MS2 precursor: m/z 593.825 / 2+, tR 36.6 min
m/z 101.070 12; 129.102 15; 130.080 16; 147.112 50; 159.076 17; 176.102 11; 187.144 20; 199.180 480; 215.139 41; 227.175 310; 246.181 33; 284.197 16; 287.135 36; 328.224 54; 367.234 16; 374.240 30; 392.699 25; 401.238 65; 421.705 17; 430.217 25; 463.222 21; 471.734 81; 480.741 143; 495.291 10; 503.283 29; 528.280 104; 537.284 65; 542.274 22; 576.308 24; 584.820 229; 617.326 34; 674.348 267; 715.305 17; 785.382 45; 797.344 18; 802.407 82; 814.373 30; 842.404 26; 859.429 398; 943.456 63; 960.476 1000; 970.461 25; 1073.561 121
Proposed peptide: ILTGQGNEQVK
Posterior probability: 0.99
Other candidates: nothing close
PTMs: none | Calculated mass: 1185.6354 Da | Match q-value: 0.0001 | Precursor neutral mass: 1185.635 Da | Specificity: one end was not made by the enzyme
What each peak is:
147.112	y1
246.181	y2
374.240	y3
503.283	y4
617.326	y5
674.348	y6
802.407	y7
859.429	y8
430.217	y8++
960.476	y9
480.741	y9++
1073.561	y10
537.284	y10++
227.175	b2
328.224	b3
129.102	y1-H2O
785.382	y7-NH3
392.699	y7-H2O++
842.404	y8-NH3
421.705	y8-NH3++
943.456	y9-NH3
471.734	y9-H2O++
528.280	y10-H2O++
367.234	b4-H2O
495.291	b5-H2O
199.180	a2
584.820	prec-H2O++
159.076	internal TG
187.144	internal LT-CO
215.139	internal LT
287.135	internal TGQ
101.070	Imm-Q

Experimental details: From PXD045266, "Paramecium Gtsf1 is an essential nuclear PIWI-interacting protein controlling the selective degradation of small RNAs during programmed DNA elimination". The material is from Paramecium triaurelia. The sample: strain: 51; material: whole cells; time: about 1.5 h before onset of autogamy; extract: anti-FLAG immunoprecipitation. The proteins were cleaved with trypsin. Data acquired on LTQ Orbitrap Elite.